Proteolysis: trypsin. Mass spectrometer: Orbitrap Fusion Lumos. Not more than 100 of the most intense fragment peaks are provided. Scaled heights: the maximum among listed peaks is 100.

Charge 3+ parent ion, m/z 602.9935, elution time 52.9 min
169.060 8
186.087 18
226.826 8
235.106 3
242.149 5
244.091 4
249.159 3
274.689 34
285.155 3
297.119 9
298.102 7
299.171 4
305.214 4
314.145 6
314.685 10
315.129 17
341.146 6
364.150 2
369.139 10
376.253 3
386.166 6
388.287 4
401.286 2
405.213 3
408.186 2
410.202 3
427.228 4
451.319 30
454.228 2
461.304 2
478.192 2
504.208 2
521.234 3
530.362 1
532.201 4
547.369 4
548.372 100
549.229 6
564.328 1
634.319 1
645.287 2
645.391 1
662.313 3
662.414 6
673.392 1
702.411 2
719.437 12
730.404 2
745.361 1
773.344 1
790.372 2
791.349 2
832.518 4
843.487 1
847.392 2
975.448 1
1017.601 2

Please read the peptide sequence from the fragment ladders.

The precursor ion (m/z 602.9935, charge 3+) has a neutral mass of 1805.959 Da.

y ladder, read from the C-terminal end, beginning with water plus a proton (19.018):
y1 451.319: +432.301 = K(+304.21)
y2 548.372: +97.053 = P
y3 662.414: +114.042 = N
y4 719.437: +57.023 = G
y5 832.518: +113.081 = L/I
y7 1017.601: +185.083 = a gap that may be A + N, or G + Q (this step gives no order)
Step from the final y ion to the whole peptide (MH+): 789.36 = a stretch that the mass alone does not identify

Stepping through the b ions from the N-terminus, beginning from a proton (1.007):
b2 186.087: +185.080 = a gap that may be A + N, or G + Q (this step gives no order)
b3 315.129: +129.042 = E
b4 386.166: +71.037 = A
b5 549.229: +163.063 = Y
b6 662.313: +113.084 = L/I
b7 790.372: +128.059 = Q
b8 847.392: +57.020 = G
b9 975.448: +128.056 = Q

From these steps alone: [gap 185.080]EAYLQGQLGNPK[TMTpro]. Mass does not tell L from I, so L stands for either.

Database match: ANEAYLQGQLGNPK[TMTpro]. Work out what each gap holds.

AN weighs 185.080, for the gap of 185.080.
Whole peptide: calculated 1805.960 Da, measured 1805.959.

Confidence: 99%
Fragment ions: b2-NH3 = 169.060, b2 = 186.087, int. AY = 235.106, int. LQ = 242.149, int. NE = 244.091, y2^2 = 274.689, int. LGN = 285.155, b3-H2O = 297.119, b3-NH3 = 298.102, int. LQG = 299.171, cleaved tag = 305.214, int. QGQ = 314.145, b3 = 315.129, int. EAY = 364.150, b4-NH3 = 369.139, b4 = 386.166, int. YLQ = 405.213, int. LQGQ = 427.228, y1 = 451.319, int. NEAY = 478.192, a5 = 521.234, y2-H2O = 530.362, b5-NH3 = 532.201, y2 = 548.372, b5 = 549.229, a6 = 634.319, b6-NH3 = 645.287, y3-NH3 = 645.391, b6 = 662.313, y3 = 662.414, y4-NH3 = 702.411, y4 = 719.437, b7-NH3 = 773.344, b7 = 790.372, y5 = 832.518, b8 = 847.392, b9 = 975.448, y7 = 1017.601